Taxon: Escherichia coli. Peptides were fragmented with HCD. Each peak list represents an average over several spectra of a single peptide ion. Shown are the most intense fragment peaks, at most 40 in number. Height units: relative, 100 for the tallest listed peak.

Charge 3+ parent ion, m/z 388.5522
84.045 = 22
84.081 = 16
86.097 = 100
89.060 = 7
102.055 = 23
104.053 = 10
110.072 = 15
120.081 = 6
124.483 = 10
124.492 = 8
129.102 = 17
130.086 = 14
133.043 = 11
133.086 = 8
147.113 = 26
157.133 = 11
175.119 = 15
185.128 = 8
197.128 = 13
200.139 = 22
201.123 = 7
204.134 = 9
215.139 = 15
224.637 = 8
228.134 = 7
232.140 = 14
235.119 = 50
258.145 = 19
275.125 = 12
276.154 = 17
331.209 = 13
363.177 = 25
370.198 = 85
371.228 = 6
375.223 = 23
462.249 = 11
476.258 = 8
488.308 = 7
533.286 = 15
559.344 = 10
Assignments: imm L/I = 86.097, b2 = 235.119, y1 = 147.113, b3 = 363.177, y3 = 375.223, imm E = 102.055, imm E-H2O = 84.045, y2-H2O = 258.145, y2 = 276.154, y1-H2O = 129.102, imm K-NH3 = 84.081, imm H = 110.072, y1-NH3 = 130.086, int. AI-CO = 157.133, y5 = 559.344, int. AI = 185.128, b4 = 476.258, y4 = 488.308
Best hit: PHQLEAIVEK, probability 0.99
Formula: C52H86N14O16
Calculated mass: 1162.6346 Da
Explained intensity: 57%
Organism: Escherichia coli